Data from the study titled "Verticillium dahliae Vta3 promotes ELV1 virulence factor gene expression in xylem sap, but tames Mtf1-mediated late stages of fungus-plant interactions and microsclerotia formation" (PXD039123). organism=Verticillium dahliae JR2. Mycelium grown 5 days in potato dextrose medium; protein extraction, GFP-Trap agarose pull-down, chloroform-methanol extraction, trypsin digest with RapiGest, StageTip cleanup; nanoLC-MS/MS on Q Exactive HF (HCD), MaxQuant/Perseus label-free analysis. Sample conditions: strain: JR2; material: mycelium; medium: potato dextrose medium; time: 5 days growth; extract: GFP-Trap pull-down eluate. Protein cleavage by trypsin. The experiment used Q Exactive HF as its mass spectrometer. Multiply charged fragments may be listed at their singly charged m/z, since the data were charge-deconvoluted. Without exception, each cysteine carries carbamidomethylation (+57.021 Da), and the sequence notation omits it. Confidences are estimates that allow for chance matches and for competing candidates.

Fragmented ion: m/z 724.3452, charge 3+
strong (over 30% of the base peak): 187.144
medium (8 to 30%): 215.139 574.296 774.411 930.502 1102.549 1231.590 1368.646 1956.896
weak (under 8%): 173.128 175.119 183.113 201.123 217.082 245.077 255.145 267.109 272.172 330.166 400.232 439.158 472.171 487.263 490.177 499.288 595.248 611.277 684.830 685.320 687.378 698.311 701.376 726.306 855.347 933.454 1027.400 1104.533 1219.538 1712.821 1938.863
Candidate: TIDESTGVHEGDGVSLSSQPR
Chance of being right: 99%
Modifications: none
Chemical formula: C88H143N27O37
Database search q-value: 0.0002
Neutral mass: 2170.014 Da
Explained peaks:
* 187.14 = a2
* 774.41 = y7
* 574.30 = y5
* 1102.55 = y11
* 930.50 = y9
* 1956.90 = y19
* 1231.59 = y12
* 1368.65 = y13
* 215.14 = b2
* 687.38 = y6
* 272.17 = y2
* 330.17 = b3
* 684.83 = y13²⁺
* 487.26 = y4
* 1712.82 = y17
* 245.08 = DE internal
* 255.15 = y2-NH3
* 267.11 = HE internal
* 175.12 = y1
* 173.13 = SL-CO internal
* 217.08 = ES internal
* 400.23 = y3
* 201.12 = SL internal
* 183.11 = SL-H2O internal
* 439.16 = HEGD internal